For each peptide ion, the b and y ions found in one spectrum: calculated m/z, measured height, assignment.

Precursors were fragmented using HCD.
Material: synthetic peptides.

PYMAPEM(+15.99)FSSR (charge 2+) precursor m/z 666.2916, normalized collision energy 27
261.12; 55 "b2"
392.16; 41 "b3"
435.19; 17 "y7^2+"
463.20; 24 "b4"
869.38; 100 "y7"
940.42; 41 "y8"
1071.46; 54 "y9"
1234.52; 8 "y10"

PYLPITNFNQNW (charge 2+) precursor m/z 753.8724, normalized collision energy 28
205.10; 24 "y1"
261.12; 100 "b2"
319.14; 33 "y2"
374.21; 86 "b3"
447.20; 8 "y3"
471.26; 20 "b4"
561.24; 8 "y4"
584.34; 40 "b5"
685.39; 19 "b6"
708.31; 5 "y5"
799.43; 19 "b7"
822.35; 4 "y6"
923.40; 7 "y7"
946.50; 13 "b8"
1060.55; 9 "b9"
1133.54; 21 "y9"
1188.60; 13 "b10"
1302.65; 9 "b11"

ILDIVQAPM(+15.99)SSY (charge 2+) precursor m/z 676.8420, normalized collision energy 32
182.08; 31 "y1"
227.18; 25 "b2"
269.11; 23 "y2"
342.20; 84 "b3"
356.15; 5 "y3"
455.29; 21 "b4"
503.18; 6 "y4"
554.35; 10 "b5"
600.23; 100 "y5"
671.27; 32 "y6"
682.41; 9 "b6"
753.45; 20 "b7"
799.33; 4 "y7"

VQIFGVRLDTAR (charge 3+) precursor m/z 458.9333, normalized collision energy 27
175.12; 2 "y1"
228.13; 17 "b2"
246.16; 1 "y2"
341.22; 1 "b3"
347.20; 6 "y3"
366.21; 1 "y6^2+"
415.75; 1 "y7^2+"
444.26; 8 "y8^2+"
462.23; 1 "y4"
488.29; 1 "b4"
517.79; 32 "y9^2+"
565.32; 1 "b10^2+"
574.33; 100 "y10^2+"
638.36; 29 "y11^2+"
731.42; 1 "y6"
887.51; 1 "y8"

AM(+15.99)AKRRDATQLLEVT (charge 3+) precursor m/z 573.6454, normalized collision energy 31
120.07; 26 "y1"
219.13; 9 "y2"
423.22; 1 "b7^2+"
573.31; 24 "y10^2+"
574.31; 13 "b5"
629.84; 21 "b11^2+"
686.38; 23 "b12^2+"
750.90; 100 "b13^2+"
800.44; 27 "b14^2+"

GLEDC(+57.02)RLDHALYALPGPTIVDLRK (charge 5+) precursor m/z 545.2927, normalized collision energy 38
147.11; 3 "y1"
171.11; 23 "b2"
208.65; 5 "y3^2+"
300.16; 1 "b3"
303.21; 4 "y2"
314.53; 2 "y8^3+"
315.70; 6 "y5^2+"
365.89; 13 "y10^3+"
372.24; 2 "y6^2+"
415.18; 1 "b4"
416.30; 76 "y3"
422.77; 3 "y7^2+"
471.29; 31 "y8^2+"
480.22; 1 "b8^2+"
499.80; 23 "y9^2+"
531.32; 34 "y4"
548.33; 46 "y10^2+"
548.75; 60 "b9^2+"
584.26; 100 "b10^2+"
604.87; 1 "y11^2+"
630.39; 45 "y5"
640.81; 56 "b11^2+"
722.34; 22 "b12^2+"
731.31; 1 "b6"
743.48; 22 "y6"
757.86; 12 "b13^2+"
814.40; 1 "b14^2+"
844.53; 19 "y7"
941.58; 7 "y8"
959.43; 9 "b8"
998.60; 16 "y9"
1095.65; 3 "y10"
1167.52; 2 "b10"
1280.61; 1 "b11"

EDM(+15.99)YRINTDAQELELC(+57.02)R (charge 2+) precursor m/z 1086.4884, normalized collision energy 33
175.12; 23 "y1"
335.15; 3 "y2"
448.23; 25 "y3"
577.28; 5 "y4"
690.36; 24 "y5"
741.81; 5 "b12^2+"
809.40; 4 "y13^2+"
819.40; 4 "y6"
890.94; 11 "y14^2+"
947.46; 8 "y7"
964.45; 60 "y15^2+"
1018.50; 100 "y8"
1021.97; 5 "y16^2+"
1133.53; 10 "y9"
1154.48; 25 "b9"
1234.57; 10 "y10"
1348.62; 18 "y11"
1461.70; 11 "y12"
1482.62; 4 "b12"

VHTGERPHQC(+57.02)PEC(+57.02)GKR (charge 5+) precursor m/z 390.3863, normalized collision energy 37
175.12; 78 "y1"
180.62; 3 "y3^2+"
237.13; 47 "b2"
260.64; 9 "y4^2+"
303.21; 14 "y2"
348.18; 8 "b9^3+"
360.24; 56 "y3"
373.68; 29 "y6^2+"
520.27; 100 "y4"
649.31; 62 "y5"
746.36; 52 "y6"
906.39; 10 "y7"
1034.45; 2 "y8"

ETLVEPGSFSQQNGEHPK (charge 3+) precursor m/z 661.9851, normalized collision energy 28
147.11; 1 "y1"
231.10; 5 "b2"
244.17; 9 "y2"
344.18; 5 "b3"
381.22; 3 "y3"
443.25; 2 "b4"
512.74; 1 "y9^2+"
567.29; 3 "y5"
572.29; 1 "b5"
586.28; 3 "y10^2+"
629.79; 2 "y11^2+"
658.30; 3 "y12^2+"
681.33; 4 "y6"
706.83; 100 "y13^2+"
771.35; 20 "y14^2+"
809.39; 3 "y7"
820.89; 10 "y15^2+"
877.43; 5 "y16^2+"
919.42; 1 "b17^2+"
937.45; 2 "y8"
1024.48; 5 "y9"
1171.55; 2 "y10"
1258.58; 1 "y11"
1315.60; 1 "y12"
1412.66; 2 "y13"

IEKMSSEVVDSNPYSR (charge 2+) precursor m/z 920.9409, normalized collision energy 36
175.12; 19 "y1"
243.13; 15 "b2"
502.27; 26 "b4"
522.27; 24 "y4"
723.34; 100 "y6"
838.37; 27 "y7"
1252.58; 23 "y11"
1339.61; 33 "y12"
1470.65; 27 "y13"

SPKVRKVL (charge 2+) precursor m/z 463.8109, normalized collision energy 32
132.10; 9 "y1"
185.09; 23 "b2"
231.17; 5 "y2"
313.19; 6 "b3"
348.73; 12 "b6^2+"
371.77; 44 "y6^2+"
398.26; 33 "b7^2+"
412.26; 5 "b4"
420.29; 100 "y7^2+"
515.37; 18 "y4"
614.43; 70 "y5"
696.45; 14 "b6"
742.53; 85 "y6"
839.58; 11 "y7"

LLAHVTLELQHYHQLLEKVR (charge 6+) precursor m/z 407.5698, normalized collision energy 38
175.12; 100 "y1"
227.18; 15 "b2"
274.19; 44 "y2"
402.28; 68 "y3"
435.27; 16 "b4"
511.81; 7 "y8^2+"
531.32; 82 "y4"
593.34; 5 "y9^2+"
635.39; 6 "b6"
644.41; 78 "y5"
661.87; 6 "y10^2+"
757.49; 51 "y6"
885.55; 41 "y7"
1022.61; 46 "y8"
1185.67; 14 "y9"

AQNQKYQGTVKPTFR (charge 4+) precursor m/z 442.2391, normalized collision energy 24
175.12; 2 "y1"
200.10; 17 "b2"
260.65; 6 "y4^2+"
283.50; 1 "y7^3+"
314.15; 2 "b3"
324.70; 1 "y5^2+"
374.23; 1 "y6^2+"
416.22; 3 "b11^3+"
423.24; 3 "y3"
431.21; 3 "b7^2+"
453.26; 14 "y8^2+"
484.94; 4 "y12^3+"
510.25; 2 "b9^2+"
520.29; 15 "y4"
522.95; 100 "y13^3+"
565.64; 8 "y14^3+"
570.30; 2 "b5"
598.82; 10 "y10^2+"
648.38; 2 "y5"
662.87; 8 "y11^2+"
726.90; 1 "y12^2+"
733.36; 1 "b6"

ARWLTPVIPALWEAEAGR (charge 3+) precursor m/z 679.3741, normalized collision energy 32
175.12; 11 "y1"
232.14; 7 "y2"
303.18; 16 "y3"
363.21; 20 "b6^2+"
409.69; 4 "y7^2+"
412.74; 8 "b7^2+"
432.22; 12 "y4"
466.24; 2 "y8^2+"
469.28; 5 "b8^2+"
503.26; 45 "y5"
517.81; 10 "b9^2+"
527.31; 5 "b4"
550.28; 48 "y10^2+"
553.33; 3 "b10^2+"
606.82; 4 "y11^2+"
609.87; 2 "b11^2+"
628.36; 18 "b5"
632.30; 53 "y6"
702.91; 3 "b12^2+"
818.38; 92 "y7"
824.48; 90 "b7"
867.47; 2 "b15^2+"
931.46; 35 "y8"
937.56; 100 "b8"
1002.50; 21 "y9"
1099.55; 99 "y10"
1105.65; 17 "b10"
1212.64; 3 "y11"
1218.74; 15 "b11"